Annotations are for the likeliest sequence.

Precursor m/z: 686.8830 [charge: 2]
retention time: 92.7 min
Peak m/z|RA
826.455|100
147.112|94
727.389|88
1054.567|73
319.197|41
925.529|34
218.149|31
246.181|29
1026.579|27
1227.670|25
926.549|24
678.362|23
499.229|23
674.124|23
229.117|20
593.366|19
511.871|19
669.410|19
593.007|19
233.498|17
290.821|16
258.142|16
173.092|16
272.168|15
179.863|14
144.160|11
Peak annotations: 147.112 y(1) +K | 218.149 y(2) +A | 319.197 y(3) +T | 727.389 b(6) | 826.455 b(7) +V | 925.529 b(8) +V | 1054.567 b(9) +E | 678.362 p-NH3^2+ | 173.092 int. TA | 229.117 int. EV
Possible sequences:
1. RWALAEVVETAK, 0.99
Molecular formula: C62H101N17O18
Matched intensity: 62%
Bonds covered: 6 of 11
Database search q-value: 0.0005
Protein: Small ribosomal subunit protein uS17 (rpsQ, Q6MJ23)
Neutral mass: 1371.751 Da
Residues the ladder does not order: R1-E6

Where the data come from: Sample details: organism: Bdellovibrio bacteriovorus; material: cells; extract: whole cell extract; method: Q Exactive, HCD, 120 min gradient. The proteins underwent trypsin digestion. The data were collected using HCD fragmentation.